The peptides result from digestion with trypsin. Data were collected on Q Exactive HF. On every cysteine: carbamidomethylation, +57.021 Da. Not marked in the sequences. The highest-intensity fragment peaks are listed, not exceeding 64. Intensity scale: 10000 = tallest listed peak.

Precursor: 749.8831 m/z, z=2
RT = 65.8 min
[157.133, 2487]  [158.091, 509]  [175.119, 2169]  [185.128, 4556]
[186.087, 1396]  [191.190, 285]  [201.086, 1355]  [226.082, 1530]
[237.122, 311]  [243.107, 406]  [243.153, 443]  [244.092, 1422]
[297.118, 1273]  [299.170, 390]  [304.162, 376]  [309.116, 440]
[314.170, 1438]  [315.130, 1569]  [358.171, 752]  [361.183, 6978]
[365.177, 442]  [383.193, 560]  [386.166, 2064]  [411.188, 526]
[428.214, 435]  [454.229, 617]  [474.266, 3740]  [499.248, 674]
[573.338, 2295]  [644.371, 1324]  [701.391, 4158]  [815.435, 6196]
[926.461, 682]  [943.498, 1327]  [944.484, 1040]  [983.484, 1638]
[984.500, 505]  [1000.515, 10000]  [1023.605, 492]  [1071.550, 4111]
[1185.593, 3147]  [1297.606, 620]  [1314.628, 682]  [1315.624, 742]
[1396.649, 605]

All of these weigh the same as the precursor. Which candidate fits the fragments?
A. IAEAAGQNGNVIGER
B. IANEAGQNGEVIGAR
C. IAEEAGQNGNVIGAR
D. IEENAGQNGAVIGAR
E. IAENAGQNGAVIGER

E (IAENAGQNGAVIGER).

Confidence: 99%
Interpreted peaks:
- y10, 1000.515
- y3, 361.183
- y8, 815.435
- b2, 185.128
- y7, 701.391
- y11, 1071.550
- y4, 474.266
- y12, 1185.593
- a2, 157.133
- y5, 573.338
- y1, 175.119
- internal AENA, 386.166
- y10-NH3, 983.484
- internal AEN, 315.130
- internal EN-H2O, 226.082
- b3, 314.170
- internal EN, 244.092
- internal NA, 186.087
- internal AE, 201.086
- y9, 943.498
- y6, 644.371
- internal AEN-H2O, 297.118
- y13 isotope, 1315.624
- y9-NH3, 926.461
- y13, 1314.628
- b5, 499.248
- y13-NH3, 1297.606
- b4-NH3, 411.188
- y1-NH3, 158.091
- b4, 428.214
- internal QN, 243.107
- y2, 304.162